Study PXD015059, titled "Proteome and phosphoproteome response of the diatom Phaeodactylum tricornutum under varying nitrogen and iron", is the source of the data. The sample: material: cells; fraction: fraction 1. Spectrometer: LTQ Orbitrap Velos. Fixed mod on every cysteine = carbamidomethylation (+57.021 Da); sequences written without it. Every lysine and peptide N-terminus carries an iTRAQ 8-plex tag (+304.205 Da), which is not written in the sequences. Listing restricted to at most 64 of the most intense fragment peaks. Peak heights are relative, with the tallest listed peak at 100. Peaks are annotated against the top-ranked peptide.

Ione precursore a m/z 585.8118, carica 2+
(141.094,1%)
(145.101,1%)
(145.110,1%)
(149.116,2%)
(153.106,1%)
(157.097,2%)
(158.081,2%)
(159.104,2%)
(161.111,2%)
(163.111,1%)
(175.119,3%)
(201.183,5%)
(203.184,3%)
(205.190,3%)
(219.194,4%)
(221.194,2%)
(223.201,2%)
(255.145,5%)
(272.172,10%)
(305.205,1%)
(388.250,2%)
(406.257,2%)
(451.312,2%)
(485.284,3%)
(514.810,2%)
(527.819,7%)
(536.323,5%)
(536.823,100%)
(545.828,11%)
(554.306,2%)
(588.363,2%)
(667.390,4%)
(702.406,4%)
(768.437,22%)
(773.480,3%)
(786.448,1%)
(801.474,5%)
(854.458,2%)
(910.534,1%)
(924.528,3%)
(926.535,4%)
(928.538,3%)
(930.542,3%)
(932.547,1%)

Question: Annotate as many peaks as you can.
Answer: 175.119 y_1 +R, 272.172 y_2 +P, 485.284 y_4 +NV, 406.257 b_1 +T, 255.145 y_2-NH3, 554.306 y_5-H3PO4, 667.390 y_6-H3PO4, 588.363 b_3-H3PO4, 702.406 b_4-H3PO4, 801.474 b_5-H3PO4, 536.823 precursor-H3PO4 2+

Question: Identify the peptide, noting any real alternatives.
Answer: TLS[+79.9663]NVPR (near certain, 99%)

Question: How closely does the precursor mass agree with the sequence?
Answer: The calculated m/z comes out at 585.8129, for an error of -1.9 ppm.

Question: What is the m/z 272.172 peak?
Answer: The ion observed at m/z 272.172 is y_2. It represents the last 2 residues (PR), charge 1+.

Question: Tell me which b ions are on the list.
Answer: b1.